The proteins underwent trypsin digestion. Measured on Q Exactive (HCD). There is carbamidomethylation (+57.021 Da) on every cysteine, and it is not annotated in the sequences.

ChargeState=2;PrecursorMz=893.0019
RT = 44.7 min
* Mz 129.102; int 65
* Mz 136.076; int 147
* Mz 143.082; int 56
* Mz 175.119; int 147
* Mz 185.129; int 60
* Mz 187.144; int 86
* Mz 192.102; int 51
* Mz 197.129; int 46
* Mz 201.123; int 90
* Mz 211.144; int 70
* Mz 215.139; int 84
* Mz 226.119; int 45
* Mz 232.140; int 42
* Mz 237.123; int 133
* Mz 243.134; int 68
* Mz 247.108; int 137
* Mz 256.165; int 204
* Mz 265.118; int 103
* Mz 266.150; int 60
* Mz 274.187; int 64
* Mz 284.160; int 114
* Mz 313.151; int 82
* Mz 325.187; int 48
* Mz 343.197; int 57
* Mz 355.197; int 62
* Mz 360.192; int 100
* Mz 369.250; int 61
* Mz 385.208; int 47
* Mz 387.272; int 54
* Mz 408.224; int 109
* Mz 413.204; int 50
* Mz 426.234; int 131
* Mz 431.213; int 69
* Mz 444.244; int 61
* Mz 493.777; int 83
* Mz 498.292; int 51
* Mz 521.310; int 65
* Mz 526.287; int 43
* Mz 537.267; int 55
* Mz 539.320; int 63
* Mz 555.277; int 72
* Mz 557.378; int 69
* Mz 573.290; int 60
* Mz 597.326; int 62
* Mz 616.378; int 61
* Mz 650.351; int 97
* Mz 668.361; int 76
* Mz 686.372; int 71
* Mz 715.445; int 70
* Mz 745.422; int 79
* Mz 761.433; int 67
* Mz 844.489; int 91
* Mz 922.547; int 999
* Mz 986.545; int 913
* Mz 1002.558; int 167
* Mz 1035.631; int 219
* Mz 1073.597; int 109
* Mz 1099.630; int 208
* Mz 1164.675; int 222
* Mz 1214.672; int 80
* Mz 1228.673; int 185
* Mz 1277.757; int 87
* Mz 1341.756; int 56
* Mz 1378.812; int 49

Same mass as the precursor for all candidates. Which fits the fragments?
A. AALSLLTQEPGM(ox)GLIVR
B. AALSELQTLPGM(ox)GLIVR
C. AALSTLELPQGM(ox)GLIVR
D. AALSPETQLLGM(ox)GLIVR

C (AALSTLELPQGM(ox)GLIVR). Per candidate, the matched b and y ions number 8 for A, 8 for B, 15 for C and 8 for D.

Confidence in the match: near certain
Peaks accounted for: 143.082 [b2], 175.119 [y1], 256.165 [b3], 274.187 [y2], 325.187 [b4-H2O], 343.197 [b4], 387.272 [y3], 426.234 [b5-H2O], 431.213 [int STLE], 444.244 [b5], 493.777 [y9++], 539.320 [b6-H2O], 557.378 [y5], 668.361 [b7-H2O], 686.372 [b7], 761.433 [y7], 922.547 [y9-CH4SO], 986.545 [y9], 1035.631 [y10-CH4SO], 1099.630 [y10], 1164.675 [y11-CH4SO], 1228.673 [y11], 1277.757 [y12-CH4SO], 1341.756 [y12], 1378.812 [y13-CH4SO]